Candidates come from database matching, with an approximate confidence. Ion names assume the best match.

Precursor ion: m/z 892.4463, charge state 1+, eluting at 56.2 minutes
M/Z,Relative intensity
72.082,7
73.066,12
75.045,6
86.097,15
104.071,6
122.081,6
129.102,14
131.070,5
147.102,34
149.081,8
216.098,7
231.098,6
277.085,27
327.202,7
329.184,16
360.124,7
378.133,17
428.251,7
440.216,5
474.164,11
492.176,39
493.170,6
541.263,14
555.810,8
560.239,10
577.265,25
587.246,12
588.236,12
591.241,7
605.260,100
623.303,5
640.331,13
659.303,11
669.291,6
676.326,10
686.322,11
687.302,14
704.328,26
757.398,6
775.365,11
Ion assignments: b2 +M[+15.9949]E (277.085), b3 +T (378.133), b4 +N (492.176), b5 +I (605.260), b6 +V (704.328), b7 +A (775.365), b4-H2O (474.164), b5-CH4SO (541.263), b5-H2O (587.246), b5-NH3 (588.236), b6-CH4SO (640.331), b6-H2O (686.322), b6-NH3 (687.302), a5 (577.265), internal TN (216.098), internal ET (231.098), internal NIV (327.202), internal TNI (329.184), internal TNIV (428.251), immonium V (72.082), immonium L/I (86.097)
Candidate: M[+15.9949]ETNIVAV - 0.99
Modifications: oxidation on M1 | Monoisotopic mass: 891.4372 Da | Mass error: +2.1 ppm | Share of listed intensity explained: 70% | Backbone bonds with an ion: 6 of 7 | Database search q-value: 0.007 | Organism: Homo sapiens | Observed mass: 891.439 Da

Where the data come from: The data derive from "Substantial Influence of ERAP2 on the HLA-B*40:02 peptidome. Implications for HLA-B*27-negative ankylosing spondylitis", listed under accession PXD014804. Source organism: Homo sapiens. Sample conditions: strain: HMy2.C1R transfected with HLA-B*40:02; material: B lymphoblastoid cells; extract: HLA class I-bound peptides (W6/32 immunoaffinity, acid elution). The samples were not digested with a protease. MS/MS on Q Exactive, fragmentation by HCD.